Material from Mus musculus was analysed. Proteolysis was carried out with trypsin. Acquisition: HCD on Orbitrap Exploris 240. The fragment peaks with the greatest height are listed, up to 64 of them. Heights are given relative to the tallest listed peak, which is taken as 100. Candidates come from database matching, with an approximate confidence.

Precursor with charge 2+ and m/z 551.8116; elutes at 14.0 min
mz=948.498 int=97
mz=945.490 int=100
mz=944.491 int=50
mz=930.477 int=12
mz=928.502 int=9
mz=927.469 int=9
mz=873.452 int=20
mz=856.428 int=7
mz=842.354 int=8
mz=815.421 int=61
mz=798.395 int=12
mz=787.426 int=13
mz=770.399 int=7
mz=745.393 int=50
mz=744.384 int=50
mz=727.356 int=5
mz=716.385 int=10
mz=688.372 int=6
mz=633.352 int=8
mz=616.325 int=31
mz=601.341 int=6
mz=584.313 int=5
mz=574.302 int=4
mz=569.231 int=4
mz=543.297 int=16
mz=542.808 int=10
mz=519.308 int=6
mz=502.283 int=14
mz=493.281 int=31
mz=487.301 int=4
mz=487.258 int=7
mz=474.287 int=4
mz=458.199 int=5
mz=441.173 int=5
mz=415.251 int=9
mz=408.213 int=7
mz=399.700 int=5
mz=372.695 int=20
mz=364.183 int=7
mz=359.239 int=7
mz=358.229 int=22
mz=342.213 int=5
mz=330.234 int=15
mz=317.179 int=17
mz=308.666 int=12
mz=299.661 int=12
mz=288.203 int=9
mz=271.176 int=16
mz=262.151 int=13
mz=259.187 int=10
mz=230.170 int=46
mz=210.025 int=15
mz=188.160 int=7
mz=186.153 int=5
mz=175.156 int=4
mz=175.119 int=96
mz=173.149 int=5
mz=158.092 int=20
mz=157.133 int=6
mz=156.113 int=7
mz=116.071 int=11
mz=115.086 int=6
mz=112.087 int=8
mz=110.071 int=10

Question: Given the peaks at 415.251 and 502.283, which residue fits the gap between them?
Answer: Observed difference: 87.032. Matching residue: serine (S). Residue mass: 87.032.

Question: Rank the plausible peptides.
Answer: (+229.16)-QGSNQAIR - near certain, 99%

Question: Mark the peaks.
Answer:
175.119,y1
288.203,y2
359.239,y3
487.301,y4
601.341,y5
688.372,y6
745.393,y7
358.229,b1
415.251,b2
502.283,b3
616.325,b4
744.384,b5
815.421,b6
928.502,b7
158.092,y1-NH3
271.176,y2-NH3
342.213,y3-NH3
584.313,y5-NH3
727.356,b5-NH3
798.395,b6-NH3
330.234,a1
474.287,a3
716.385,a5
787.426,a6
542.808,precursor-H2O^2
543.297,precursor-NH3^2
112.087,imm R-NH3
230.170,intact tag

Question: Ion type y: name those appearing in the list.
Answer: y1, y2, y3, y4, y5, y6 and y7.

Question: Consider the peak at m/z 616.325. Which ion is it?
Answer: What appears at m/z 616.325 is b4, namely the first 4 residues (QGSN), charge 1+.